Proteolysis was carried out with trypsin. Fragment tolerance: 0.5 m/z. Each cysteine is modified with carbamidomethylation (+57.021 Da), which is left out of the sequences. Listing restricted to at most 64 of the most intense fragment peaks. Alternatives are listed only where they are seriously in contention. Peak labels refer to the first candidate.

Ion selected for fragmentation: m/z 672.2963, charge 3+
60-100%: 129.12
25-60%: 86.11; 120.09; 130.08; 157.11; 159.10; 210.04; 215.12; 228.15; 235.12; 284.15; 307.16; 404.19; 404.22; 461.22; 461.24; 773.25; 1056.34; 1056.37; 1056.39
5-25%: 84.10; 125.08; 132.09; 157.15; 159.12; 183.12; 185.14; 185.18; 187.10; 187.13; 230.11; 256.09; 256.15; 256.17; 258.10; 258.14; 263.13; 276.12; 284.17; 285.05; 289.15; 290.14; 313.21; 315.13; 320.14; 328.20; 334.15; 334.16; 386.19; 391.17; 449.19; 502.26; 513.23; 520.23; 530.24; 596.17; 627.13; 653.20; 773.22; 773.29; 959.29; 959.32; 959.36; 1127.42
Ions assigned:
- y2, 307.16
- b2, 258.10
- a2, 230.11
- b6 or y12(2+), 773.22
- L/I immonium, 86.11
- F immonium, 120.09
Possible sequences:
1) EKPDRFPCTSCGLCCK, moderate
Neutral mass: 2013.867 Da